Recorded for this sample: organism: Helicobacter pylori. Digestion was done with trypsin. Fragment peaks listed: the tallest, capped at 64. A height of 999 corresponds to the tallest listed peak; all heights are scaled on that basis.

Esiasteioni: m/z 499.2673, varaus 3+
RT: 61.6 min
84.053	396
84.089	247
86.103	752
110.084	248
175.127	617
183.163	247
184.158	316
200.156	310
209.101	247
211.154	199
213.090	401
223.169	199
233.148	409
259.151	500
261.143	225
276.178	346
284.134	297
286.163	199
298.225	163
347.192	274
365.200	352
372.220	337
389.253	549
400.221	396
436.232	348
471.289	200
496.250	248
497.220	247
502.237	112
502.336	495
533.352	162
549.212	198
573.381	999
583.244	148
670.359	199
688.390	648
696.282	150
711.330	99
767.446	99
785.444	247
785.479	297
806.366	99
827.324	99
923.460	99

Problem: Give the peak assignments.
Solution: 389.253 y3, 502.336 y4, 573.381 y5, 688.390 y6, 785.444 y7, 365.200 b3, 436.232 b4, 711.330 b6, 372.220 y3-NH3, 767.446 y7-H2O

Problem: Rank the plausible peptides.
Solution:
  NIHAM[+15.9949]QPDAIITR (90%)
  NIHSMQPDAIITR (10%)
The fragments do not clearly separate these candidates.

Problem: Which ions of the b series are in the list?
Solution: b3, b4 and b6.

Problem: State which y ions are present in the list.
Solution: y3, y4, y5, y6 and y7.